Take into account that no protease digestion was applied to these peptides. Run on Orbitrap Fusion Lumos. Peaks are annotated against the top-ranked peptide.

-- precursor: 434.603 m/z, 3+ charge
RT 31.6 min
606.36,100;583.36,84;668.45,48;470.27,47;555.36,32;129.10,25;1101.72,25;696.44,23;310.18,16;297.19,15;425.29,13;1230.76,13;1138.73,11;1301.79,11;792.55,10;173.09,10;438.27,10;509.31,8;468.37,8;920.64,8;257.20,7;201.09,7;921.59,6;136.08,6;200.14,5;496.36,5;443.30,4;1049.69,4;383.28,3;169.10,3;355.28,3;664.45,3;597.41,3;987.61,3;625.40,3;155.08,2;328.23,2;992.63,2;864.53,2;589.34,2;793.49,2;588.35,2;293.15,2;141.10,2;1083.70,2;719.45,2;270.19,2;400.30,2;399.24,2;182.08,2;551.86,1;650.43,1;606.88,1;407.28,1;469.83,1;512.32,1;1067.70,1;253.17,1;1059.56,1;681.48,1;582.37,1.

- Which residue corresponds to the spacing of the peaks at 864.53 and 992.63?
  The spacing of 128.10 matches lysine (K), whose residue mass is 128.09.

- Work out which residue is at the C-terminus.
  Tyrosine, Y.

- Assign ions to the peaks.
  [(136.08, "imm. Y"), (141.10, "internal-PA-CO"), (169.10, "internal-PA"), (173.09, "a2"), (182.08, "y1"), (200.14, "internal-AK"), (201.09, "b2"), (257.20, "internal-KK"), (270.19, "internal-IR"), (293.15, "y2-NH3"), (297.19, "internal-PAK"), (310.18, "y2"), (328.23, "internal-AKK"), (383.28, "internal-IRI"), (399.24, "internal-EIR"), (425.29, "internal-PAKK"), (438.27, "y3"), (470.27, "b4"), (496.36, "internal-IRII"), (509.31, "y4"), (512.32, "internal-EIRI"), (551.86, "b10-H2O^2+"), (555.36, "a5"), (583.36, "b5"), (606.36, "y5"), (606.88, "y10-H2O^2+"), (668.45, "a6"), (696.44, "b6"), (719.45, "y6"), (793.49, "b7"), (864.53, "b8"), (992.63, "b9"), (1101.72, "y9"), (1230.76, "y10"), (1301.79, "precursor")]

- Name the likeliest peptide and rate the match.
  {"AEIRIIPAKKY": "99%"}

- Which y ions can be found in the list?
  y1, y2, y3, y4, y5, y6, y9 and y10.

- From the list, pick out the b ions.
  b2, b4, b5, b6, b7, b8 and b9.